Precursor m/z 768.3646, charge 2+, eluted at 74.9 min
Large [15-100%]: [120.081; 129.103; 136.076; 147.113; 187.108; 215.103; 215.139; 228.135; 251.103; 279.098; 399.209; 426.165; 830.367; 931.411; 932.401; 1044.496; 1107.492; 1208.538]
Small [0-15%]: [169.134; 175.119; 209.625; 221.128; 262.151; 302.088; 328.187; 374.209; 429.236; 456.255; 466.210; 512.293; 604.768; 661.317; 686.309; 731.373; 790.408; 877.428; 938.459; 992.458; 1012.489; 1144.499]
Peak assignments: 175.119 (y1); 262.151 (y2); 399.209 (y3); 512.293 (y4); 790.408 (y6); 877.428 (y7); 992.458 (y8); 1107.492 (y9); 1208.538 (y10); 604.768 (y10^2); 661.317 (y11^2); 215.103 (b2); 328.187 (b3); 429.236 (b4); 187.108 (a2); 120.081 (imm(F))
Hits:
#1 DVLTDDSFMIHSR, 0.99
PTMs: none
Precursor error: +3.9 ppm
Matched intensity: 37%
Cleavages seen: 10 of 12
Precursor neutral mass: 1534.715 Da

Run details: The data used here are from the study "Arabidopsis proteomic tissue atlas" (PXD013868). Derived from Arabidopsis thaliana. Conditions of this sample: strain: Columbia-0; genotype: wild type. Cleaved with trypsin. The measurements used Q Exactive HF as the mass spectrometer and HCD for fragmentation.